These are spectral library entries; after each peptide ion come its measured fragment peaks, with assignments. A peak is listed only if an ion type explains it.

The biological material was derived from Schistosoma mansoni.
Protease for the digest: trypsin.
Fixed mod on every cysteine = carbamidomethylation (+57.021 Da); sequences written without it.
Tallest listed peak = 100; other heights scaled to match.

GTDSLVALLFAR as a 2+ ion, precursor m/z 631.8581
88.040 6 imm. D
112.087 6 imm. R-NH3
120.081 79 imm. F
141.066 19 b2-H2O
159.077 16 b2
171.112 9 internal VA
173.128 17 internal SL-CO
175.119 57 y1
183.113 7 internal SL-H2O
185.128 11 internal AL
185.165 16 internal LV-CO
199.180 16 internal LL-CO
201.123 24 internal SL
203.066 8 internal DS
213.159 8 internal LV
219.113 6 internal FA
227.174 8 internal LL
229.128 8 y2-NH3
233.165 8 internal LF-CO
246.156 7 y2
256.092 12 b3-H2O
261.159 20 internal LF
284.195 12 internal LVA
298.211 9 internal ALL
343.125 12 b4-H2O
361.135 9 b4
376.196 11 y3-NH3
393.223 18 y3
456.204 6 b5-H2O
506.308 22 y4
619.393 28 y5
690.428 85 y6
789.497 100 y7
902.582 19 y8
989.622 10 y9
1104.643 7 y10
Confidence: confident